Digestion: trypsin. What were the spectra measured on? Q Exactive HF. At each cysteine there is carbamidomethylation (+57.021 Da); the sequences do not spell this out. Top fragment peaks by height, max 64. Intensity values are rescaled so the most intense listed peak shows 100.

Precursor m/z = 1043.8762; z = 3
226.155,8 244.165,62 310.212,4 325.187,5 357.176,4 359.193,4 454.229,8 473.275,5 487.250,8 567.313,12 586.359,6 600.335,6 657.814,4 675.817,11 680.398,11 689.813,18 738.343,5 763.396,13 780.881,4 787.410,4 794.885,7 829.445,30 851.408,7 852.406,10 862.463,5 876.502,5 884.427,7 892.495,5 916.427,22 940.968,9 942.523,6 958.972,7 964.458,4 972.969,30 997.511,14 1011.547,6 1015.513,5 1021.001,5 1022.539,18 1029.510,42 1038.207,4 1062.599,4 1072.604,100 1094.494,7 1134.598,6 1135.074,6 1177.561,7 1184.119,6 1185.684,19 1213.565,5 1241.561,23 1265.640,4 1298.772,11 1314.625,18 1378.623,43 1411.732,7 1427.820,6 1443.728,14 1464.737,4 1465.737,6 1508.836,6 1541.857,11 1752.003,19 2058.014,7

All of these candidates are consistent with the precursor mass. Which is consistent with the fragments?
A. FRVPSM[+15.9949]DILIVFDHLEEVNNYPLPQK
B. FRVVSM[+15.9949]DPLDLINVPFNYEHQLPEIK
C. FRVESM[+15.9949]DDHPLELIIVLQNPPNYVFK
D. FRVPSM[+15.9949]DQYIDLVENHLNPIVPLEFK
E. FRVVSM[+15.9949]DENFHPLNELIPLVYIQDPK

Answer: E
In terms of matched b and y ions, the counts are 4 for A, 1 for B, 0 for C, 0 for D and 27 for E.

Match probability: 0.99
Fragment ions:
- y2, 244.165
- y3, 359.193
- y4, 487.250
- y5, 600.335
- y6, 763.396
- y7, 862.463
- y9, 1072.604
- y10, 1185.684
- y11, 1298.772
- y12, 1427.820
- y13, 1541.857
- y15, 1752.003
- y15++, 876.502
- b7, 851.408
- b9, 1094.494
- b10, 1241.561
- b11, 1378.623
- b11++, 689.813
- b12++, 738.343
- b13++, 794.885
- b15++, 916.427
- b16++, 972.969
- b17, 2058.014
- b17++, 1029.510
- b20++, 1184.119
- b21++, 1265.640
- b24++, 1443.728
- y2-H2O, 226.155
- b7-CH4SO, 787.410
- b10-CH4SO, 1177.561
- b11-CH4SO, 1314.625
- b16-NH3++, 964.458
- b17-NH3++, 1021.001
- a10, 1213.565
- parent-CH4SO+++, 1022.539
- parent-NH3+++, 1038.207
- int. PLV, 310.212
- int. PLN, 325.187
- int. LNE, 357.176
- int. PLNE, 454.229
- int. PLVY, 473.275
- int. PLNEL, 567.313
- int. PLVYI, 586.359
- int. PLNELI, 680.398